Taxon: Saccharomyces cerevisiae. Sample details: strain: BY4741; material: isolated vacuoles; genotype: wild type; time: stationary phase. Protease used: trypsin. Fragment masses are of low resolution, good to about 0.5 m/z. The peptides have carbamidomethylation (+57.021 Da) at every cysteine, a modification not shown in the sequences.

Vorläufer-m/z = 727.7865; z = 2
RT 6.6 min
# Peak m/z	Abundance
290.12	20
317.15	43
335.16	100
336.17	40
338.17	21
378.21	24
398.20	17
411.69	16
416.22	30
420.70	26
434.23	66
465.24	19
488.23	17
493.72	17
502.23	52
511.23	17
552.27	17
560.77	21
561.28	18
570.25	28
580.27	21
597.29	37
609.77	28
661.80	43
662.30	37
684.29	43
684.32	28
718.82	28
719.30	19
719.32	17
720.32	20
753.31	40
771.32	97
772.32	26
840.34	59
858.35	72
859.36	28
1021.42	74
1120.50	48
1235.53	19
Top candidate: AHSCNNSSYVDSN
Confidence: 90%
Monoisotopic mass: 1453.5528 Da
Error: +3.9 ppm
Intensity explained: 69%
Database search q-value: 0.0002
Species: Saccharomyces cerevisiae
Order taken from the database: A1-N5
What each peak is:
317.15	y3-18
335.16	y3
416.22	y4-18
434.23	y4
511.23	b9^2
552.27	b5-18
560.77	b10^2
570.25	b5
580.27	y5-17
597.29	y5
661.80	b12^2
684.29	y6
718.82	precursor-18^2
753.31	b7-18
771.32	y7
772.32	y7 M+1
840.34	b8-18
858.35	b8
859.36	b8 M+1
1021.42	b9
1120.50	b10
1235.53	b11